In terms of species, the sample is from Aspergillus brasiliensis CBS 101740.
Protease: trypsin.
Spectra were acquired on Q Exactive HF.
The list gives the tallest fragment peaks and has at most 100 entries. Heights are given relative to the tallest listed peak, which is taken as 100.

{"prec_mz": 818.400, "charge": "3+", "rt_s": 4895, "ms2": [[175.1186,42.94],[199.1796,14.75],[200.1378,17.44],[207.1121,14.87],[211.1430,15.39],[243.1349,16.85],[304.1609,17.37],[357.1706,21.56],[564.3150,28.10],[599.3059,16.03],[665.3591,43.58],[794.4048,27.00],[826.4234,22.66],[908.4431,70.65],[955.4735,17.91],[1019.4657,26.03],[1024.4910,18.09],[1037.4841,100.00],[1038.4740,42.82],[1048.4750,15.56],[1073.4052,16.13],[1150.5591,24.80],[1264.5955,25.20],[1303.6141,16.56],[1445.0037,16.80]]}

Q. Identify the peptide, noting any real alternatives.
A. VGVDVENIESFNIENETFIER 99%

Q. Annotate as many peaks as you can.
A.
mz,ion
1037.48,y8
908.44,y7
665.36,y5
175.12,y1
564.32,y4
794.40,y6
1019.47,y8-H2O
1264.60,y10
1150.56,y9
826.42,b8
1024.49,b10-H2O
955.47,b9
304.16,y2
243.13,int. IE
1303.61,b12
599.31,b6

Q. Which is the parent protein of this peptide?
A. Fatty acid synthase subunit alpha (ASPBRDRAFT_205359, A0A1L9UUG5), residues 1745 to 1765.